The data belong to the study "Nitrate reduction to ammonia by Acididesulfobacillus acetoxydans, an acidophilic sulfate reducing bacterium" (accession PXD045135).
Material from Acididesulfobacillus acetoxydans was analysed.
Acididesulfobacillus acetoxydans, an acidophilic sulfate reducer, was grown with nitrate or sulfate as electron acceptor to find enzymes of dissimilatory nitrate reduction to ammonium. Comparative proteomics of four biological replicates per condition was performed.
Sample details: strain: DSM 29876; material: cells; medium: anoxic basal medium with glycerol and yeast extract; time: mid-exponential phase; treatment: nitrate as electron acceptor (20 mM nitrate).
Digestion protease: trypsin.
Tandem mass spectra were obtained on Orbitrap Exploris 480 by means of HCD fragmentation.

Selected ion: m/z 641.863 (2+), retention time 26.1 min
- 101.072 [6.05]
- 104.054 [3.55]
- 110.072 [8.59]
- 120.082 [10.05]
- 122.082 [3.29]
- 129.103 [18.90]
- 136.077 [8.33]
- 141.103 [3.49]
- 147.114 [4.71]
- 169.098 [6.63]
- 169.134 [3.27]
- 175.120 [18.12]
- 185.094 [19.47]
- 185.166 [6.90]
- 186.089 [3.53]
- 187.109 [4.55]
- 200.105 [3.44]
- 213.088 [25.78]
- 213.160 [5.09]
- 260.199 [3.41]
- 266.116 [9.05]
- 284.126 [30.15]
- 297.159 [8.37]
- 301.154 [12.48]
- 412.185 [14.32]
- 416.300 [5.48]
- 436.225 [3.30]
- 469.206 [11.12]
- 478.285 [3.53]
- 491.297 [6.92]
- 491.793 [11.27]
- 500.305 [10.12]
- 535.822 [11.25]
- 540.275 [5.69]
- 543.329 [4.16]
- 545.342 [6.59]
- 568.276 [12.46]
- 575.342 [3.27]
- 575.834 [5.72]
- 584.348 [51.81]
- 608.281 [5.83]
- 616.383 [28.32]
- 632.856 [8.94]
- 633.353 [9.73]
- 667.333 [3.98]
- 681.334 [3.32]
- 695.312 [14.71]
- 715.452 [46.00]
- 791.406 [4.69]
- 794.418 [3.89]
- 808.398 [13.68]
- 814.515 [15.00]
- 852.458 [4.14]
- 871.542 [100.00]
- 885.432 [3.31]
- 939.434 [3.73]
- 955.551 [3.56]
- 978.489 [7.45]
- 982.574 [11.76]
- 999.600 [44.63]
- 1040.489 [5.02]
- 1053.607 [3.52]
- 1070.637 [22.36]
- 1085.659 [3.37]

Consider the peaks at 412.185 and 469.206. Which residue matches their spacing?
For a gap of 57.021, the match is glycine (G), with residue mass 57.021.

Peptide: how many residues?
Residue count: 12.

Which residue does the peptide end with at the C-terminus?
Arginine, R.

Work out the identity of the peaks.
y1 at 175.120; y3 at 416.300; y4 at 545.342; y5 at 616.383; y6 at 715.452; y7 at 814.515; y8 at 871.542; y9 at 999.600; y9^2 at 500.305; y10 at 1070.637; y10^2 at 535.822; y11^2 at 584.348; b2 at 213.088; b3 at 284.126; b4 at 412.185; b5 at 469.206; b6 at 568.276; y9-NH3 at 982.574; y9-H2O^2 at 491.297; y9-NH3^2 at 491.793; y10-NH3 at 1053.607; y11-H2O^2 at 575.342; y11-NH3^2 at 575.834; b3-H2O at 266.116; a2 at 185.094; parent-H2O^2 at 632.856; parent-NH3^2 at 633.353; int(PA-CO) at 141.103; int(PA) at 169.098; int(QG) at 186.089; int(AQ) at 200.105; int(PAQ) at 297.159; immonium Q at 101.072

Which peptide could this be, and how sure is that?
DPAQGVVAELKR (high)